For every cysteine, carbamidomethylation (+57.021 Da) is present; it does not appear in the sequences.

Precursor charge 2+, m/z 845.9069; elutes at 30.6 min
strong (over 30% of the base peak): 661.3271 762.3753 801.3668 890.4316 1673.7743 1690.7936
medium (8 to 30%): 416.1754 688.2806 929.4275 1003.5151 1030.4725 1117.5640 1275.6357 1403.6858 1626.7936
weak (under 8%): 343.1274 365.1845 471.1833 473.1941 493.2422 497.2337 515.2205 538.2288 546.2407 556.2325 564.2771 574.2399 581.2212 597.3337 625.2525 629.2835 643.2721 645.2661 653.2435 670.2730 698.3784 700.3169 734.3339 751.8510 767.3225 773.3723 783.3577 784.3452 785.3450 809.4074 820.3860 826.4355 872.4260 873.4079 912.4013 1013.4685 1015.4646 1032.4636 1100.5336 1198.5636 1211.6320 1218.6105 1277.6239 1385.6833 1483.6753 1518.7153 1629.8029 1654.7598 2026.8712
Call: TADQGTNIQTPAQM[Oxidation]AK
Match probability: 0.99
Modifications: oxidation on M14
Chemical formula: C68H115N21O27S
Monoisotopic mass: 1689.7992 Da
Bond coverage: 12 of 15
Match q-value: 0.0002
Protein: Fumarate reductase iron-sulfur subunit (frdB, P0AC49)
Protein positions: 127-142
Measured neutral mass: 1689.799 Da
Residues whose order the peaks leave open: T1-A2, M14-K16
What each peak is: y3+ at 365.1845, y4+ at 493.2422, y5+ at 564.2771, y6+ at 661.3271, y7+ at 762.3753, y8+ at 890.4316, y9+ at 1003.5151, y10+ at 1117.5640, y11+ at 1218.6105, y12+ at 1275.6357, y13+ at 1403.6858, y14+ at 1518.7153, b4+ at 416.1754, b5+ at 473.1941, b6+ at 574.2399, b7+ at 688.2806, b8+ at 801.3668, b9+ at 929.4275, b10+ at 1030.4725, b12+ at 1198.5636, y6-CH4SO+ at 597.3337, y7-CH4SO+ at 698.3784, y8-CH4SO+ at 826.4355, y8-H2O+ at 872.4260, y8-NH3+ at 873.4079, y10-NH3+ at 1100.5336, y12-CH4SO+ at 1211.6320, y13-H2O+ at 1385.6833, b6-H2O+ at 556.2325, b7-H2O+ at 670.2730, b8-H2O+ at 783.3577, b8-NH3+ at 784.3452, b9-NH3+ at 912.4013, a8+ at 773.3723, parent+ at 1690.7936

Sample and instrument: The sample derives from Escherichia coli. Tryptic digest of Escherichia coli proteins was fractionated by strong cation exchange (SCX) StageTips and measured on a trapped ion mobility instrument. The data serve to test a model that predicts peptide collision cross section (CCS) values. Sample details: run type: fraction series; extract: tryptic digest, SCX StageTip fractionation; fraction: SCX fraction 2. Proteins were cut into peptides with trypsin. Mass spectrometer used: timsTOF Pro.